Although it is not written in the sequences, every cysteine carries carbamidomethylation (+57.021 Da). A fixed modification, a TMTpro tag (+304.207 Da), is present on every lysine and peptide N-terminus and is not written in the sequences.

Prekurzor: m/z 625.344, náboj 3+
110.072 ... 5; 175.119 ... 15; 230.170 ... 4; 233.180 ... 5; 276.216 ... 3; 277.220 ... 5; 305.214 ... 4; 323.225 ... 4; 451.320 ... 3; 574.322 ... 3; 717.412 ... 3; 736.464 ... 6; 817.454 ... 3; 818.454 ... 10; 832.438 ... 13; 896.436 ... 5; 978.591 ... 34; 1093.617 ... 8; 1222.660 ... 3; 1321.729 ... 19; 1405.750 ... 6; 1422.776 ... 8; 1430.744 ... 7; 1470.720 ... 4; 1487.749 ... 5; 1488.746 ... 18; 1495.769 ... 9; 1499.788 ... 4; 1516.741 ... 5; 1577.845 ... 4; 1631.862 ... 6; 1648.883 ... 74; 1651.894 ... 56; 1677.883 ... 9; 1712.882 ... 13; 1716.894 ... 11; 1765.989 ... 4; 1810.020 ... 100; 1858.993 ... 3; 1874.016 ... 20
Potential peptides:
1. M(+15.99)TVEDLEKER, very high, 99%
Elemental formula: C67[13C]14H138N16[15N]4O27S; Calculated monoisotopic mass: 1873.0112 Da; Intensity explained: 28%; Bond coverage: 7 of 9; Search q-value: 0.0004; From protein: Microtubule-associated protein RP/EB family member 1 (MAPRE1, A0A9F3W0V5); Protein's organism: Python bivittatus; Precursor neutral mass: 1873.010 Da; Stretches of unproven order: L6-E7, K8-E9
Annotation:
110.072 ... 5 ?; 175.119 ... 15 y1; 230.170 ... 4 ?; 233.180 ... 5 ?; 276.216 ... 3 ?; 277.220 ... 5 ?; 305.214 ... 4 tag ion; 323.225 ... 4 ?; 451.320 ... 3 ?; 574.322 ... 3 ?; 717.412 ... 3 b4-CH4SO; 736.464 ... 6 y3; 817.454 ... 3 ?; 818.454 ... 10 ?; 832.438 ... 13 b5-CH4SO; 896.436 ... 5 b5; 978.591 ... 34 y5; 1093.617 ... 8 y6; 1222.660 ... 3 y7; 1321.729 ... 19 y8; 1405.750 ... 6 y9-NH3; 1422.776 ... 8 y9; 1430.744 ... 7 ?; 1470.720 ... 4 ?; 1487.749 ... 5 ?; 1488.746 ... 18 ?; 1495.769 ... 9 ?; 1499.788 ... 4 ?; 1516.741 ... 5 ?; 1577.845 ... 4 ?; 1631.862 ... 6 ?; 1648.883 ... 74 ?; 1651.894 ... 56 ?; 1677.883 ... 9 ?; 1712.882 ... 13 ?; 1716.894 ... 11 ?; 1765.989 ... 4 ?; 1810.020 ... 100 ?; 1858.993 ... 3 ?; 1874.016 ... 20 parent

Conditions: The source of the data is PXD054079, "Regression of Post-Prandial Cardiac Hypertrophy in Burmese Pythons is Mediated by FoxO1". The sample material stems from Python bivittatus. Recorded for this sample: material: heart ventricle tissue; mixed: pooled feeding timepoints (TMT multiplex). The protease used was trypsin. Run on Q Exactive HF-X. Fragment peaks have been charge-reduced to 1+ wherever their charge could be determined.